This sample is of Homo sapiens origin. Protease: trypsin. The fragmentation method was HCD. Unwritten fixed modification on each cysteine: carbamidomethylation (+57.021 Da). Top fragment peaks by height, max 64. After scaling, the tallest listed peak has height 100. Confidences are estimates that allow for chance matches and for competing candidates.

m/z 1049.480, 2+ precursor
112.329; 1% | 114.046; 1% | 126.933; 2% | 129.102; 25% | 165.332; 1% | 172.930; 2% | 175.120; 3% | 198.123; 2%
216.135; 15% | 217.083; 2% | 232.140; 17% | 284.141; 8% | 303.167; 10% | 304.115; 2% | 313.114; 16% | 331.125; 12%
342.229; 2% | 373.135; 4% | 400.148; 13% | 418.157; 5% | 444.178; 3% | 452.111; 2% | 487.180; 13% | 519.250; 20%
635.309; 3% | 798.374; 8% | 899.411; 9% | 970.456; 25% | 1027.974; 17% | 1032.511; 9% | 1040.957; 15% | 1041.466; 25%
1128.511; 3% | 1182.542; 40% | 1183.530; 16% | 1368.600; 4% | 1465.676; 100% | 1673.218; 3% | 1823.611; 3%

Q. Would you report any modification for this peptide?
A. Yes, report carbamylation on the N-terminus.

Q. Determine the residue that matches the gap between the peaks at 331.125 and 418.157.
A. With a residue mass of 87.032, serine (S) matches the gap of 87.032.

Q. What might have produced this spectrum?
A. [Carbamyl]-ASESSKPWPDATYGTGSASR (99%)

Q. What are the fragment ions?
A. 1465.676 = y14 | 1182.542 = y12 | 1041.466 = parent-17(2+) M+1 | 970.456 = y10 | 313.114 = b3-18 | 216.135 = int(SK) | 1040.957 = parent-17(2+) | 400.148 = b4-18 | 487.180 = b5-18 | 331.125 = b3 | 303.167 = int(SSK) | 899.411 = y9 | 284.141 = int(PW) | 798.374 = y8 | 418.157 = b4 | 1368.600 = y13 | 635.309 = y7 | 1128.511 = b10 | 175.120 = y1 | 198.123 = int(SK-18) | 217.083 = int(SE) | 304.115 = int(SES)

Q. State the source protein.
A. Thyroid hormone receptor-associated protein 3 (THRAP3, Q9Y2W1), residues 216 to 235.

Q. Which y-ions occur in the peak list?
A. y1, y7, y8, y9, y10, y12, y13 and y14.